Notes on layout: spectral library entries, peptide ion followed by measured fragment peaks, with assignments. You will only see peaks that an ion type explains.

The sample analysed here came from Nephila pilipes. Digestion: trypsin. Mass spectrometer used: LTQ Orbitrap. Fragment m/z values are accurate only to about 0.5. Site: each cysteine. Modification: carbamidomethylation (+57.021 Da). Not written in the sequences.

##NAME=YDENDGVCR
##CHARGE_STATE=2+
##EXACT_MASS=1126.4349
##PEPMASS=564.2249
175.17/6 <y1>
251.12/11 <a2>
261.21/3 <b2-H2O>
279.11/35 <b2>
335.15/71 <y2>
380.17/3 <a3>
390.16/2 <b3-H2O>
408.12/11 <b3>
425.23/6 <y7²⁺>
434.26/14 <y3>
474.25/3 <y4-NH3>
491.29/66 <y4>
522.24/10 <b4>
606.41/42 <y5>
619.22/10 <b5-H2O>
637.09/36 <b5>
720.28/61 <y6>
775.30/20 <b7-H2O>
793.14/10 <b7>
849.33/100 <y7>
947.31/2 <y8-NH3>
964.39/18 <y8>
Probability: 99%

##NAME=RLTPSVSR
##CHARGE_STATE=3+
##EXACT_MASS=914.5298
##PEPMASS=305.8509
262.17/11 <y2>
264.26/6 <y5-H2O²⁺>
270.24/10 <b2>
273.18/5 <y5²⁺>
299.91/100 <prec-H2O³⁺>
314.81/7 <y6-H2O²⁺>
318.79/4 <b6-H2O²⁺>
361.28/4 <y3>
371.27/14 <b3 or b7²⁺>
Probability: 98%

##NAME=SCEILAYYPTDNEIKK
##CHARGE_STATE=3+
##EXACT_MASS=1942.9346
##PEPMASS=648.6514
248.08/17 <b2>
377.15/15 <b3>
472.59/19 <y8²⁺>
489.95/12 <b4>
554.53/11 <y9²⁺>
585.29/5 <b5-H2O>
603.13/4 <b5>
619.92/8 <y15³⁺>
631.25/13 <y5>
635.75/14 <y10²⁺>
671.31/29 <y11²⁺>
728.13/97 <y12²⁺>
784.37/36 <y13²⁺>
837.22/7 <b7>
839.95/6 <y14-H2O²⁺>
840.69/12 <y14-NH3²⁺>
848.83/100 <y14²⁺>
944.46/16 <y8>
1000.32/3 <b8>
1107.54/2 <y9>
Probability: 99%